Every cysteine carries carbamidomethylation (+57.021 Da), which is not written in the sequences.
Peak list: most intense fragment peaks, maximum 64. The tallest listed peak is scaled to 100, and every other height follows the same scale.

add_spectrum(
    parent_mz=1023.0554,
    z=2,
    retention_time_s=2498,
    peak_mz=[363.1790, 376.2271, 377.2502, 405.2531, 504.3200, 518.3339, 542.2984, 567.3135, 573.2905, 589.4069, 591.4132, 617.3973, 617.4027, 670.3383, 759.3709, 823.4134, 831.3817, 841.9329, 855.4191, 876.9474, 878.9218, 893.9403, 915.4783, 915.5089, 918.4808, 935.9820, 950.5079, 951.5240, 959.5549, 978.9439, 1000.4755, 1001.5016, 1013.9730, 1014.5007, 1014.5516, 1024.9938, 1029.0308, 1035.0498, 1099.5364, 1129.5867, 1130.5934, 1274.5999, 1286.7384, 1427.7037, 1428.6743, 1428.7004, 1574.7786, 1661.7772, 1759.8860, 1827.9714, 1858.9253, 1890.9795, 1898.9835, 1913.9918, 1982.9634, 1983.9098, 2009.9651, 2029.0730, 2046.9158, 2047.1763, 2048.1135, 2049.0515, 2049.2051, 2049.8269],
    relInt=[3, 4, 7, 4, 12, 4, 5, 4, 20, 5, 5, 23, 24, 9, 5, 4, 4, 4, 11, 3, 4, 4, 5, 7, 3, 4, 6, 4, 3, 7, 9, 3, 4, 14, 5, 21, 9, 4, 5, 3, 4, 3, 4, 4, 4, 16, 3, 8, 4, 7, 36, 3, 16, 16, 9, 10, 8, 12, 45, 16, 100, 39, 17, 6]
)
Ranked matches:
  KYIVLPSDKLEWPEEAK	98%
Modifications: none; Calculated monoisotopic mass: 2044.0881 Da; Precursor error: +4.0 ppm; Intensity explained: 21%; Bond coverage: 9 of 16; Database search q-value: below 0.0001; Protein's organism: Chryseobacterium nematophagum
Peaks accounted for: a3 377.2502, b3 405.2531, b4 504.3200, y5 573.2905, a5 589.4069, b5 617.4027, y6 759.3709, y16-NH3(2+) 950.5079, y8 1001.5016, precursor-NH3(2+) 1014.5516, y9 1129.5867, y9 13C 1130.5934, b11 1286.7384, y12 1428.7004, b15 1827.9714, b16 1898.9835

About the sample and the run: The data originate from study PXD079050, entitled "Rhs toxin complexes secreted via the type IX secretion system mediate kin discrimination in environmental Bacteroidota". The sample under study is from Chryseobacterium nematophagum. The sample: material: culture supernatant (secreted proteins); time: overnight culture; extract: TCA precipitation. Digestion was done with trypsin. The peptides were measured on timsTOF HT.